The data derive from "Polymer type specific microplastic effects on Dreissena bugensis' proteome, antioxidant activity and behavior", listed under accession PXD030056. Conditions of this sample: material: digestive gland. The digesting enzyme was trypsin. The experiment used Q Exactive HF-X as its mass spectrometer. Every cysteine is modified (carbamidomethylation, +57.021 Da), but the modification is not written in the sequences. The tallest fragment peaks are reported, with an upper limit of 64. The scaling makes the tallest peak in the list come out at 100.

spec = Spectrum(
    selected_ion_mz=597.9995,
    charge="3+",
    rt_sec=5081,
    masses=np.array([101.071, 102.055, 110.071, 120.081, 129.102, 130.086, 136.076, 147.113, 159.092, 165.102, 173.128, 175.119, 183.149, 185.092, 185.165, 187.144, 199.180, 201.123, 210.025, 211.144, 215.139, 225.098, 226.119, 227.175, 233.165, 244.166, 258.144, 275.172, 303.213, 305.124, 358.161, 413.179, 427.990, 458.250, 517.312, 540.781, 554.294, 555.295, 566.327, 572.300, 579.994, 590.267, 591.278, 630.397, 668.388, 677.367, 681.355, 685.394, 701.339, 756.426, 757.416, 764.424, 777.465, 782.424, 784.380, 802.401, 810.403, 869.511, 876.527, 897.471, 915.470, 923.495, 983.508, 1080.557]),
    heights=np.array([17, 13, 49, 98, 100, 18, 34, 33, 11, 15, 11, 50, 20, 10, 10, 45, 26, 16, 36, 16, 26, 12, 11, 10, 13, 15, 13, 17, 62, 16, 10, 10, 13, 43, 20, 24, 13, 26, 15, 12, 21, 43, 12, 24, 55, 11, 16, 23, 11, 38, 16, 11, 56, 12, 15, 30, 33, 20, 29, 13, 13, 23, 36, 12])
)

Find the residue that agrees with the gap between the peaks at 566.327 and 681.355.
Observed difference: 115.028. Matching residue: aspartate (D). Residue mass: 115.027.

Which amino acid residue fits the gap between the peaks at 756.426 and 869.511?
They sit 113.085 apart, and that matches leucine or isoleucine (L/I) (residue mass 113.084).

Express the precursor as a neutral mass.
The value is 1790.977 Da, the product of (m/z − 1.00728) and 3.

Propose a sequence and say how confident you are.
KLQDSIALLEDYKQK, high, 99%

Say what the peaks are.
imm. Q	101.071
imm. E	102.055
y1-18	129.102
y1-17	130.086
imm. Y	136.076
y1	147.113
y2-17	258.144
y2	275.172
b5-18	554.294
y4	566.327
b5	572.300
y5	681.355
b6	685.394
b7	756.426
y6	810.403
b8	869.511
y7	923.495

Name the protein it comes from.
Sidoreflexin (DPMN_164684, A0A9D4IVV3, Dreissena polymorpha), residues 40 to 54.